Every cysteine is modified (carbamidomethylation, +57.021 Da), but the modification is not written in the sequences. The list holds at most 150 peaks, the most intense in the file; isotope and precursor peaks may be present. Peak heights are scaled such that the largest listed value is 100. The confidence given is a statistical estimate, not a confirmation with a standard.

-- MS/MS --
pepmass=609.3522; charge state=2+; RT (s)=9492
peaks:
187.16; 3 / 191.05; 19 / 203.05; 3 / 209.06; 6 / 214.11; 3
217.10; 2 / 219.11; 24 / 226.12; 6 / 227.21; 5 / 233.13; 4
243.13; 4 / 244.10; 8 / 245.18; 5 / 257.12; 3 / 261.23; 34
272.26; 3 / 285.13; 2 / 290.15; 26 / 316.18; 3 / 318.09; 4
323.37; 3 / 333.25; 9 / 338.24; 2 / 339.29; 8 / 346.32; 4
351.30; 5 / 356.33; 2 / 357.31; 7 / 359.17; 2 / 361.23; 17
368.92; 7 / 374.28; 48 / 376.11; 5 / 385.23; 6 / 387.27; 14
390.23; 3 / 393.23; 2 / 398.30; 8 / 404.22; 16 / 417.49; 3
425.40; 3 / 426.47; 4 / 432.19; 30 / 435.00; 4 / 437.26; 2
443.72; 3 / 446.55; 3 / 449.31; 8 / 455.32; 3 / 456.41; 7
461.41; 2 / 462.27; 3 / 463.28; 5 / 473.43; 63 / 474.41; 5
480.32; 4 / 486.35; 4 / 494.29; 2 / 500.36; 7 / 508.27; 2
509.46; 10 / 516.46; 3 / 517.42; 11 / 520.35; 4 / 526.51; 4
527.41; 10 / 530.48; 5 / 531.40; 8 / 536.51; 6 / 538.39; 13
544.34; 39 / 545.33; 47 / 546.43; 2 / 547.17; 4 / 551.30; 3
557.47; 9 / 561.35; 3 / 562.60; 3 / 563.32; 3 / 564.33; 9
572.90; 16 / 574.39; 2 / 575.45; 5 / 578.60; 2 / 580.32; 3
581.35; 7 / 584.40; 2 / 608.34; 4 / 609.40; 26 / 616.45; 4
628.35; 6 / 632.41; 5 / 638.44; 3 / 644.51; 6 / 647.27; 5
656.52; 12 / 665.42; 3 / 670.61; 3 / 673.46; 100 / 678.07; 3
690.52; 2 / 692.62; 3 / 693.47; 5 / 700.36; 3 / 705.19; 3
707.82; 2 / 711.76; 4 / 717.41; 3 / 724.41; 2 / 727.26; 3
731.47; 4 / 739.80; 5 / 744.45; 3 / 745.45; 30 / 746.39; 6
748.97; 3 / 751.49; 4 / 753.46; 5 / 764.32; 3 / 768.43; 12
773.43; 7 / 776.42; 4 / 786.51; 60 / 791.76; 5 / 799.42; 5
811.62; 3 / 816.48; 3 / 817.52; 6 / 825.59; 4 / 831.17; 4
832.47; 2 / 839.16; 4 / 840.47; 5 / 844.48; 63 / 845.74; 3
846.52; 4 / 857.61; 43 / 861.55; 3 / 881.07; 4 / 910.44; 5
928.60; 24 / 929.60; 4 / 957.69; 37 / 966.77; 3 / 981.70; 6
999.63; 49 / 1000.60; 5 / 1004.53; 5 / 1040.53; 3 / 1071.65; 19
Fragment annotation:
  261.23 y2+
  374.28 y3+
  473.43 y4+
  544.34 y5+
  673.46 y6+
  786.51 y7+
  857.61 y8+
  928.60 y9+
  999.63 y10+
  219.11 b2+
  290.15 b3+
  361.23 b4+
  432.19 b5+
  545.33 b6+
  745.45 b8+
  844.48 b9+
  957.69 b10+
  1071.65 b11+
  768.43 y7-H2O+
  272.26 b3-H2O+
  191.05 a2+
  333.25 a4+
  404.22 a5+
  527.41 y5-NH3+ or b6-H2O+
  474.41 y4+ isotope
  546.43 b6+ isotope
  746.39 b8+ isotope
  1000.60 y10+ isotope
ID: AFAAALEAVLNK (prob. 0.99)
Chemical formula: C56H92N14O16
Matched intensity: 59%
Backbone bonds with an ion: 10 of 11
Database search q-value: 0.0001
Residues the ladder does not order: A1-F2

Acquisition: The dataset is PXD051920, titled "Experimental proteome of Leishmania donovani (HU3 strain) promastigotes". Source organism: Leishmania donovani. Deep proteome profiling of Leishmania donovani HU3 promastigotes used for proteogenomic re-annotation of the genome, including new protein-coding genes, N-terminal extensions and post-translational modifications. A single cultured sample was digested by different procedures (S-Trap or in-gel, trypsin or chymotrypsin) and analysed by LC-MS/MS; there are no experimental groups. Sample conditions: strain: HU3; material: promastigote cells; time: mid-logarithmic growth phase; medium: RPMI with 10% fetal bovine serum and hemin. Digested with trypsin. Spectrometer: LTQ Orbitrap Velos. Low-resolution MS/MS; allow 0.5 m/z on fragment masses.